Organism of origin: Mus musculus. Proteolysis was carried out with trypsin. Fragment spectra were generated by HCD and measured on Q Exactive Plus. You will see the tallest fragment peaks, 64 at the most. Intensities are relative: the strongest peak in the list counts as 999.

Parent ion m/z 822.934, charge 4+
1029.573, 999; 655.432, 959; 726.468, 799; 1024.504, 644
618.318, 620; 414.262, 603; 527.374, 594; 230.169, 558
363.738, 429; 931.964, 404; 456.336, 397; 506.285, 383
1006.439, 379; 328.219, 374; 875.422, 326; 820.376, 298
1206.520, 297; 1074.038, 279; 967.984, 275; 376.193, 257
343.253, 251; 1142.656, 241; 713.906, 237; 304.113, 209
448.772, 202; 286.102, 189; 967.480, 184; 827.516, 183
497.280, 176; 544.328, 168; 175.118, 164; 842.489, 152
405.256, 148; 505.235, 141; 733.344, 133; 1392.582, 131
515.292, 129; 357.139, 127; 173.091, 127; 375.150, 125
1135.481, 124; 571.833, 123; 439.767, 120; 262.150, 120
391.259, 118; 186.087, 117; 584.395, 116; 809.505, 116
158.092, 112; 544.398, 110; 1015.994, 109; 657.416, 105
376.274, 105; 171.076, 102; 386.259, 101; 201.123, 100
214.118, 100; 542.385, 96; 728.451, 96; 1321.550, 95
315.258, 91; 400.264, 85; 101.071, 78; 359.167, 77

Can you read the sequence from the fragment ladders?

The precursor at m/z 822.934 with charge 4+ has a neutral mass of 3287.707 Da.

y-ion ladder, read starting at the C-terminus, from H2O plus a proton (19.018):
y1 175.118: +156.100 = R
y2 262.150: +87.032 = S
y3 376.193: +114.043 = N
y4 505.235: +129.042 = E
y5 618.318: +113.083 = L/I
y6 733.344: +115.026 = D
y7 820.376: +87.032 = S
y 1006.439: +186.063 = a gap, perhaps W, or A + D, or E + G
y 1135.481: +129.042 = E
y 1206.520: +71.039 = A
y 1321.550: +115.030 = D
y 1392.582: +71.032 = A
Beyond the last y ion, up to the whole peptide (MH+): 1896.13 = a gap that this step does not resolve

b ladder as read from the N-terminus, with a proton (1.007) as the base:
b1 343.253: +342.246 = L/I with the terminal +229.16
b2 456.336: +113.083 = L/I
b3 527.374: +71.038 = A
b4 655.432: +128.058 = Q
b5 726.468: +71.036 = A
b6 827.516: +101.048 = T
b8 1029.573: +202.057 = a gap, perhaps D + S
b9 1142.656: +113.083 = L/I

From b 1142.656, y 1392.582 and the neutral mass: 754.48 = a gap that this step does not resolve

Partial sequence: (tmt)-LLAQAT<202.057>L<754.48>ADAE<186.063>SDLENSR. Each L may be isoleucine.

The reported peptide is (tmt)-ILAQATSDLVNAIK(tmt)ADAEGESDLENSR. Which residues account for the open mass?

202.057 Da is SD, whose residues add up to 202.059.
754.48 Da is VNAIK(tmt), whose residues add up to 754.490.
186.063 Da is GE, whose residues add up to 186.064.
Calculated mass 3287.725 Da; observed 3287.707 Da.

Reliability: 99%
Fragment assignments: immonium Q at 101.071, y1-NH3 at 158.092, internal AT at 173.091, y1 at 175.118, internal NA at 186.087, internal VN at 214.118, cleaved tag at 230.169, y2 at 262.150, internal TSD-H2O at 286.102, internal TSD at 304.113, a1 at 315.258, b1 at 343.253, y3-NH3 at 359.167, internal ATSD at 375.150, y3 at 376.193, b2 at 456.336, y4 at 505.235, b3 at 527.374, internal AIK(tmt) at 542.385, internal K(tmt)AD at 544.328, y5 at 618.318, b4 at 655.432, b5 at 726.468, y6 at 733.344, b6-H2O at 809.505, y7 at 820.376, b6 at 827.516, y14++ at 875.422, y15++ at 931.964, y16++ at 967.480, y16++ isotope at 967.984, y9 at 1006.439, y17-NH3++ at 1015.994, y17++ at 1024.504, b8 at 1029.573, y18++ at 1074.038, y10 at 1135.481, b9 at 1142.656, y11 at 1206.520, y12 at 1321.550, y13 at 1392.582